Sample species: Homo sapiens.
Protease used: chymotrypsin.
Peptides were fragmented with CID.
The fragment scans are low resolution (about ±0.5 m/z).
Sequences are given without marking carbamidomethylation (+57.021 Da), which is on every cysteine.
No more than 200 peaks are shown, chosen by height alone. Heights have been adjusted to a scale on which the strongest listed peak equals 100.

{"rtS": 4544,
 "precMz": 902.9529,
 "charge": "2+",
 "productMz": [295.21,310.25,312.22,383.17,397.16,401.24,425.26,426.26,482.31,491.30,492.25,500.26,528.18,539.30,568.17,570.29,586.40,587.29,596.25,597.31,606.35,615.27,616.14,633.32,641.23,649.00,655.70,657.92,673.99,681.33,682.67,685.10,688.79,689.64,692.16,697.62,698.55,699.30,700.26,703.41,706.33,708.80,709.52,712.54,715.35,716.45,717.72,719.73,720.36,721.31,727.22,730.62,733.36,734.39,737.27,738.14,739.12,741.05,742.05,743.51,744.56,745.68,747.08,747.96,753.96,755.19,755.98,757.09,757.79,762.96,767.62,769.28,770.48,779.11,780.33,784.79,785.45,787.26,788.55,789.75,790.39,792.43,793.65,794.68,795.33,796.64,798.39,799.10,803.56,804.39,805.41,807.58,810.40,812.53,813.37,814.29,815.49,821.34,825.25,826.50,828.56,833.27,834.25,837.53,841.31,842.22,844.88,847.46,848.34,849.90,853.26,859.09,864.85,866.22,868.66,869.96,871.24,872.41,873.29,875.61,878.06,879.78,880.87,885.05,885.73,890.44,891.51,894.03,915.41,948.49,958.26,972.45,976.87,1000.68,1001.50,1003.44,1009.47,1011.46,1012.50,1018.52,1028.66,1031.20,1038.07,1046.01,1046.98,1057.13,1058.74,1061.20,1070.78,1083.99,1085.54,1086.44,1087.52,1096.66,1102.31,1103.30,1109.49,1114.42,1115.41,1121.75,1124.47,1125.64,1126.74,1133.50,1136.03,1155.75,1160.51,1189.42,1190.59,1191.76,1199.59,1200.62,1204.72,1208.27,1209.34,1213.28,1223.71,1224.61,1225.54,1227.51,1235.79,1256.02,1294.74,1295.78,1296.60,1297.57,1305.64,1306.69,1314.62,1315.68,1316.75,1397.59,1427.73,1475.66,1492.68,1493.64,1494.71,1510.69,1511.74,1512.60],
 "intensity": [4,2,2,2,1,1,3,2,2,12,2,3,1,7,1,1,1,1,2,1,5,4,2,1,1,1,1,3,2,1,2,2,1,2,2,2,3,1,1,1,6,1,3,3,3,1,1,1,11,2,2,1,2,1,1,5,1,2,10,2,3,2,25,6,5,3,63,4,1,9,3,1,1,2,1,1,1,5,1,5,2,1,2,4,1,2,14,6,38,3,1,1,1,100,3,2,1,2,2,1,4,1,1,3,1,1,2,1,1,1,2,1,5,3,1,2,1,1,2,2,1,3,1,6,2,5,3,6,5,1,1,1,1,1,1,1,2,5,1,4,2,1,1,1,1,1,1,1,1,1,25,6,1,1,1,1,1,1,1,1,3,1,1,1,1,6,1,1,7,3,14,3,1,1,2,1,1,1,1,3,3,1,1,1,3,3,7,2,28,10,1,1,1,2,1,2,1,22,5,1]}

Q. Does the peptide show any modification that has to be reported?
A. No, none to report.

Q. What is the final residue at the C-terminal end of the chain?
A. Tyrosine (Y)

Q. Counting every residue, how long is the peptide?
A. It contains 17 residues.

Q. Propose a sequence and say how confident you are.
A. TVEAVDGDKGINDPVIY
Confidence in the match: firm, 99%

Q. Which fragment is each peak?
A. 812.53 = b(16)++, 755.98 = b(15)++, 1314.62 = b(13), 747.08 = b(15)-H2O++, 1085.54 = b(11), 1510.69 = b(15), 1199.59 = b(12), 491.30 = y(4), 720.36 = y(6), 1315.68 = b(13) isotope, 1305.64 = y(12), 1190.59 = y(11), 1086.44 = b(11) isotope, 894.03 = prec-H2O++, 890.44 = y(8), 1511.74 = b(15) isotope, 606.35 = y(5), 787.26 = b(8), 915.41 = b(9), 295.21 = y(2), 615.27 = b(6), 1018.52 = y(9), 1297.57 = b(13)-NH3, 1200.62 = b(12) isotope, 500.26 = b(5), 1296.60 = b(13)-H2O, 891.51 = y(8) isotope, 1191.76 = y(11) isotope, 482.31 = b(5)-H2O, 1475.66 = y(14), 1493.64 = b(15)-NH3, 616.14 = b(6) isotope, 492.25 = y(4) isotope, 1306.69 = y(12) isotope, 721.31 = y(6) isotope, 1494.71 = b(15)-NH3 isotope

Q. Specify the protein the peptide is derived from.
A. Cadherin-related family member 2 (CDHR2, Q9BYE9), residues 262 to 278.